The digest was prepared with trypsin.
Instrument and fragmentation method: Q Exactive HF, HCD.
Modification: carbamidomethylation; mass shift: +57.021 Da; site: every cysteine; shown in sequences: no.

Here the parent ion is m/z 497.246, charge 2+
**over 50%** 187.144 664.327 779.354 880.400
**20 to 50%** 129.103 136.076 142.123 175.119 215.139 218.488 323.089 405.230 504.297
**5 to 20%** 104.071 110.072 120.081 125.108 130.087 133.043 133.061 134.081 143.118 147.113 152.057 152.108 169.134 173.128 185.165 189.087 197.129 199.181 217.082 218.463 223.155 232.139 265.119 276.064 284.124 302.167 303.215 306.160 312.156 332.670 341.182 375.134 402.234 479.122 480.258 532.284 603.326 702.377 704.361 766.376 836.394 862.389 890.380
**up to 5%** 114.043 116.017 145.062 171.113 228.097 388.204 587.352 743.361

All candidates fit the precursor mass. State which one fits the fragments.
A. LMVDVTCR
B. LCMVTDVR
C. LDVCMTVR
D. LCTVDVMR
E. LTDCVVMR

Answer: E (LTDCVVMR). Looking at matched b and y ions, we get 2 for A, 2 for B, 2 for C, 4 for D and 9 for E.

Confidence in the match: secure, 99%
Marked peaks: 133.043 (imm. C(cam)), 175.119 (y1), 187.144 (a2), 189.087 (int TD-CO), 197.129 (b2-H2O), 215.139 (b2), 217.082 (int TD), 276.064 (int DC), 306.160 (y2), 312.156 (b3-H2O), 332.670 (y5 2+), 375.134 (int DCV), 388.204 (y3-NH3), 405.230 (y3), 504.297 (y4), 664.327 (y5), 779.354 (y6), 862.389 (y7-H2O), 880.400 (y7)